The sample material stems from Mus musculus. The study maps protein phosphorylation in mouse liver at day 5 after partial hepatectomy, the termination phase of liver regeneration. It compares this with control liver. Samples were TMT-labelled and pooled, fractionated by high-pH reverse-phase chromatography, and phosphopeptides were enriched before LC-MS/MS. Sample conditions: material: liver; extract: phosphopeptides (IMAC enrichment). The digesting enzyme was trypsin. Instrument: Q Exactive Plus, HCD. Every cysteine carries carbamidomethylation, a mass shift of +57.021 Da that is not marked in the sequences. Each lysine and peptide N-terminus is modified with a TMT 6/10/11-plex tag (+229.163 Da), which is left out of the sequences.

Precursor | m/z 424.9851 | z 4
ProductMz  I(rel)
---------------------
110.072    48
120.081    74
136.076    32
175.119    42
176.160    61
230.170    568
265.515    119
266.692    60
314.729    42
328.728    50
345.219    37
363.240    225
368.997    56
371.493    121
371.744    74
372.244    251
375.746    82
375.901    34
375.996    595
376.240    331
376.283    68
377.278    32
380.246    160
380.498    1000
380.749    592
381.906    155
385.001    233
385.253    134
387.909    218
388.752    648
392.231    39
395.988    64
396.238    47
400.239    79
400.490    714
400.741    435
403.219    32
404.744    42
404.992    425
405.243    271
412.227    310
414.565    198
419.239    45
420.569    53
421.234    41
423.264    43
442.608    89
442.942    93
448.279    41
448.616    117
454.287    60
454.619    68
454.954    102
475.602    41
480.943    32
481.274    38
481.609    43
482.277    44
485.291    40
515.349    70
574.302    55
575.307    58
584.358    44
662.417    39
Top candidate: S(ph)KS(ph)PFRK (confidence 0.99)
Modified residues: phosphorylation on S1 and phosphorylation on S3; Theoretical neutral mass: 1695.9083 Da; Precursor error: +1.8 ppm; Bonds covered: 3 of 6; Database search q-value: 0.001; Source protein: RNA-binding protein 39 (Rbm39, Q8VH51); Location: 127-133; Organism: Mus musculus; Residues whose order the peaks leave open: S1-S3, P4-F5
Peak assignments: 120.081 (imm. F), 230.170 (intact tag), 266.692 (y2^2+), 328.728 (b2-H3PO4^2+), 376.283 (y1), 380.246 (y4-NH3^2+), 388.752 (y4^2+), 400.490 (p-H3PO4^4+), 400.741 (p-H3PO4^4+ isotope), 412.227 (b3-H3PO4^2+), 423.264 (y5-H3PO4^2+), 515.349 (y2-NH3), 662.417 (y3-NH3)